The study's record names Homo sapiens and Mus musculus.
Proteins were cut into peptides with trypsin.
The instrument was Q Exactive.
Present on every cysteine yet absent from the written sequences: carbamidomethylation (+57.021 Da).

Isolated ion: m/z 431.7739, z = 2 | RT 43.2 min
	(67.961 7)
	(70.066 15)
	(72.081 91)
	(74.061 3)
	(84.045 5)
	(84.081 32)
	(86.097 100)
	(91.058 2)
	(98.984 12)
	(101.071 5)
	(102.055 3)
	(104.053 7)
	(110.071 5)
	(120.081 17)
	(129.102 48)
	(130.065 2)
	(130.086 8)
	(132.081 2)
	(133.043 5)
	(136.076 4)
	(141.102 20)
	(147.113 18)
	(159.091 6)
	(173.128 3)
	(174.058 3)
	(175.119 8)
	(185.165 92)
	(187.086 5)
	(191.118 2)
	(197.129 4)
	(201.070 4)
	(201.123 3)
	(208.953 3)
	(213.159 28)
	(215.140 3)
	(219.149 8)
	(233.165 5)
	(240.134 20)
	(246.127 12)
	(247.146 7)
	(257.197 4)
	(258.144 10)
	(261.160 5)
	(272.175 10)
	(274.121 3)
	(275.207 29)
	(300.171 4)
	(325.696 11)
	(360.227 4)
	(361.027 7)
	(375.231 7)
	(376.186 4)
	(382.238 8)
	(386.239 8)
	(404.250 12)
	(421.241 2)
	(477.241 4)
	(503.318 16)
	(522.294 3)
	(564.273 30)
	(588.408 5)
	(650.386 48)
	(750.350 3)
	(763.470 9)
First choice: VLFVEKK (very high, 99%)
Mods: none
Elemental formula: C42H71N9O10
Calculated monoisotopic mass: 861.5324 Da
Mass error: +1.0 ppm
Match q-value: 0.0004
Observed mass: 861.533 Da
Matched peaks:
m/z 72.081: immonium V
m/z 84.045: immonium E-H2O
m/z 84.081: immonium K-NH3
m/z 86.097: immonium L/I
m/z 102.055: immonium E
m/z 120.081: immonium F
m/z 129.102: y(1)-H2O
m/z 130.086: y(1)-NH3
m/z 147.113: y(1)
m/z 185.165: a(2)
m/z 213.159: b(2)
m/z 219.149: internal FV-CO
m/z 233.165: internal LF-CO
m/z 240.134: internal EK-H2O
m/z 247.146: internal FV
m/z 257.197: y(2)-H2O
m/z 258.144: internal EK
m/z 261.160: internal LF
m/z 275.207: y(2)
m/z 325.696: y(5)^2+
m/z 360.227: b(3)
m/z 376.186: internal FVE
m/z 382.238: y(6)^2+
m/z 386.239: y(3)-H2O
m/z 404.250: y(3)
m/z 503.318: y(4)
m/z 650.386: y(5)
m/z 763.470: y(6)